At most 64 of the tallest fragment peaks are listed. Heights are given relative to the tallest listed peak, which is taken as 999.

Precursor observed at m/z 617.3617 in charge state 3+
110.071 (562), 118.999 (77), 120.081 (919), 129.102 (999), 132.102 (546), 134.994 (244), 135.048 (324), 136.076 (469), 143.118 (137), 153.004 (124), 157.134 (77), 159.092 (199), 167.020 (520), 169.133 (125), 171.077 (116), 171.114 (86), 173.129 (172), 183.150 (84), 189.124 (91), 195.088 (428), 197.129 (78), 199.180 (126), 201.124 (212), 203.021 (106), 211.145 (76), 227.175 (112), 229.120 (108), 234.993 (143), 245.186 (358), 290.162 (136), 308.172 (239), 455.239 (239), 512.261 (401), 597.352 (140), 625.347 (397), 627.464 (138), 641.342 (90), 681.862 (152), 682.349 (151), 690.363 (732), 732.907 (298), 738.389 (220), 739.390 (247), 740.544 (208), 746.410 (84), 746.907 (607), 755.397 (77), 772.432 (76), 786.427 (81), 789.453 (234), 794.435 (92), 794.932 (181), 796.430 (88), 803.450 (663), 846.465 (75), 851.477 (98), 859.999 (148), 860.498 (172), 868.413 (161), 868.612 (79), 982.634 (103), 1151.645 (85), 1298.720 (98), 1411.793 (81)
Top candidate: HGLFGLNENQLRILLL (prob. 0.99)
PTMs: none; Monoisotopic mass: 1849.0574 Da; Precursor mass error: +3.2 ppm; Intensity explained: 53%; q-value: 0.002; Protein match: Zinc finger CCCH-type antiviral protein 1-like (ZC3HAV1L, Q96H79); Protein's organism: Homo sapiens; Neutral mass: 1849.063 Da
Assigned peaks: 132.102: y(1), 245.186: y(2), 740.544: y(6), 982.634: y(8), 195.088: b(2), 308.172: b(3), 455.239: b(4), 512.261: b(5), 625.347: b(6), 739.390: b(7), 690.363: b(12)++, 746.907: b(13)++, 803.450: b(14)++, 227.175: y(2)-H2O, 290.162: b(3)-H2O, 738.389: b(13)-NH3++, 794.932: b(14)-NH3++, 851.477: b(15)-NH3++, 597.352: a(6), 143.118: int GL-CO, 171.114: int GL, 110.071: imm(H), 120.081: imm(F)

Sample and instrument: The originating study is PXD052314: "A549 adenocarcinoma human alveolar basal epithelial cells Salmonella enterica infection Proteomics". The study covers Escherichia coli and Homo sapiens. Sample conditions: strain: A549; material: cells. The spectra come from peptides that were not subjected to protease digestion. Acquisition details: instrument Orbitrap Exploris 480, fragmentation HCD.